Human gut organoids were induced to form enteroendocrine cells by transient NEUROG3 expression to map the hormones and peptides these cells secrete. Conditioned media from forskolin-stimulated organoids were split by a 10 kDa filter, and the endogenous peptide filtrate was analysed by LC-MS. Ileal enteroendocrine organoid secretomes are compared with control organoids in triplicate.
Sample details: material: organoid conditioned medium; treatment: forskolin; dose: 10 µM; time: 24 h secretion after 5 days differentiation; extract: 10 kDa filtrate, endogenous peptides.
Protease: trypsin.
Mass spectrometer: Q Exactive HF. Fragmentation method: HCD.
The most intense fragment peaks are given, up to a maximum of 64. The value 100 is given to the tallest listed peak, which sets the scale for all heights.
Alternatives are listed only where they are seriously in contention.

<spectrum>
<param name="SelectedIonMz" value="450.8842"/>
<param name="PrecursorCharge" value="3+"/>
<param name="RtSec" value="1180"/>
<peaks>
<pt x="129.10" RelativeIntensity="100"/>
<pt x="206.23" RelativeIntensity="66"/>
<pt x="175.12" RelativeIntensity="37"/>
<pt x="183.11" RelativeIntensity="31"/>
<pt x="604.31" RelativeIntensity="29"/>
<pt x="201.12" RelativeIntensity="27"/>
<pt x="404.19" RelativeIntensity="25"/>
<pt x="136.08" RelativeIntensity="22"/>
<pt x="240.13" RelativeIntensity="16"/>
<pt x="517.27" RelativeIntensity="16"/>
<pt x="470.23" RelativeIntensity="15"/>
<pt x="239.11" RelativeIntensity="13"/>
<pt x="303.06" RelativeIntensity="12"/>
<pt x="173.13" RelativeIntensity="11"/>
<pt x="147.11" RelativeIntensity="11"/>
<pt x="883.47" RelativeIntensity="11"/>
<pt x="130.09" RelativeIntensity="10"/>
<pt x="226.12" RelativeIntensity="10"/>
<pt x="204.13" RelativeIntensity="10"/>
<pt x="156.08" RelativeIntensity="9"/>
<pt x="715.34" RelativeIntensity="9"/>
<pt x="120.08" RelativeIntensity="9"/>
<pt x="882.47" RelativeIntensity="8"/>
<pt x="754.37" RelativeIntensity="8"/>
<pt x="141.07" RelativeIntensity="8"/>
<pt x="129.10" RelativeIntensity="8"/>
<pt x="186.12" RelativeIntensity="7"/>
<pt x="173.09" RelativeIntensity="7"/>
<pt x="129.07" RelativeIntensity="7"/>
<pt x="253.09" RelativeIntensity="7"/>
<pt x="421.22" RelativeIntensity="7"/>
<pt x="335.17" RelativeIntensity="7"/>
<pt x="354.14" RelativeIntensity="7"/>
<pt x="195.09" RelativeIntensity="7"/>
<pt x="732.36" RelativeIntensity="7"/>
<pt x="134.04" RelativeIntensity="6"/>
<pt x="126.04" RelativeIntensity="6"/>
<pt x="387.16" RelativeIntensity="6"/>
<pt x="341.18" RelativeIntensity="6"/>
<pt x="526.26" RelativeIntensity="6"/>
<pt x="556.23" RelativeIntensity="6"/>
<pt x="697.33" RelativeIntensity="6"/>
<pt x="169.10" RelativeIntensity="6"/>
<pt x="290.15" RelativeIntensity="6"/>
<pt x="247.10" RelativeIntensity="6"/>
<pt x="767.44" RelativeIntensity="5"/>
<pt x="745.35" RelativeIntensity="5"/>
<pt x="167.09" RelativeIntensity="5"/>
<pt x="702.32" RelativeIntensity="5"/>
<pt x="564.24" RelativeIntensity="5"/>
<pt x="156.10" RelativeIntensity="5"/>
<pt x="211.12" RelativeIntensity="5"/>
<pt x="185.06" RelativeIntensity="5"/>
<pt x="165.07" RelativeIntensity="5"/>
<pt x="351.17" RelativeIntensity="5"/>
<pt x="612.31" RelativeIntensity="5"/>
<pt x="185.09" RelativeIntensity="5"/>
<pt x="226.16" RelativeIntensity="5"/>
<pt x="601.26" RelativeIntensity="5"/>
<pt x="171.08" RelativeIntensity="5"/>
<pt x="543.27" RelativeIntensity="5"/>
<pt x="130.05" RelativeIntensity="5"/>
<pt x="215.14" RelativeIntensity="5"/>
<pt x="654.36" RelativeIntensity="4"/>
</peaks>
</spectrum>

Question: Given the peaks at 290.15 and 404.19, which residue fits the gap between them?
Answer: Gap 114.04: asparagine (N), residue mass 114.04.

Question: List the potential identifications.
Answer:
  EKETMQSLNDR, 99%

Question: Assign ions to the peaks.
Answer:
y1+	175.12
b3-H2O++	185.09
b2-H2O+	240.13
y2+	290.15
y3-NH3+	387.16
y3+	404.19
b4-H2O+	470.23
y4+	517.27
b5-H2O+	601.26
y5+	604.31
y6-NH3+	715.34
y6+	732.36

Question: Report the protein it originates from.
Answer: Keratin, type I cytoskeletal 18 (KRT18, P05783), residues 80 to 90; the same sequence is also encoded elsewhere (other genes: 1).

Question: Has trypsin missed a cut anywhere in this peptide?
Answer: The enzyme failed to cut after K2, giving a count of 1.

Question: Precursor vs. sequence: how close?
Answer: The deviation from the calculated m/z of 450.8821 is +4.6 ppm.

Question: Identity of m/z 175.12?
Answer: The ion observed at m/z 175.12 is y1+. It represents the last residue (R), charge 1+.